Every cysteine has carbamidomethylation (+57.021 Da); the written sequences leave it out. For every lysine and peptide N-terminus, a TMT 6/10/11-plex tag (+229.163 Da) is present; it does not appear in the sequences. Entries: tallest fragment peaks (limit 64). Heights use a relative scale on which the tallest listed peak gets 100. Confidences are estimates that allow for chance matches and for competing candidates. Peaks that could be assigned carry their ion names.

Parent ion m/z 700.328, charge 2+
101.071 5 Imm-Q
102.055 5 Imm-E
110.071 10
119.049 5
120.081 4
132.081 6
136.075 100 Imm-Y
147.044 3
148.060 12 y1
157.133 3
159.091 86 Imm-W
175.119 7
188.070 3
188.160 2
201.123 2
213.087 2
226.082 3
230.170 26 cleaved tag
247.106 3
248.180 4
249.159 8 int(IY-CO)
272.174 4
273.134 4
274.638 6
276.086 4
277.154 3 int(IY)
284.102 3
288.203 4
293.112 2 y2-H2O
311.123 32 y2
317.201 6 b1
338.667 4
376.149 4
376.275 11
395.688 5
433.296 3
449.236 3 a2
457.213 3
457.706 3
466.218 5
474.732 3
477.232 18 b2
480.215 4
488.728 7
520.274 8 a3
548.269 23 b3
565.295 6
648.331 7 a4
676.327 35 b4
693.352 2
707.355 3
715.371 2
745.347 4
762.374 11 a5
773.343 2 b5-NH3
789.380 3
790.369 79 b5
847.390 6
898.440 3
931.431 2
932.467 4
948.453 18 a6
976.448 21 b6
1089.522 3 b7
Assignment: SCAQNWIYE, very strong
Molecular formula: C59[13C]4H91N14[15N]O19S
Intensity explained: 75%
Bond coverage: 8 of 8
Source protein: Nucleoside diphosphate kinase A (Nme1, P15532)
Protein positions: 144-152
Order not shown by the fragments: none

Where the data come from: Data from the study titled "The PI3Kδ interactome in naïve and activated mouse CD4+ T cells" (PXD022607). Sample organism: Mus musculus. Recorded for this sample: material: CD4+ T cell blasts; extract: streptavidin affinity purification; mixed: p110δ-AviTag vs control pull-down, unstimulated vs TCR-stimulated. Proteins were digested with trypsin. Instrument and fragmentation method: Q Exactive Plus, HCD.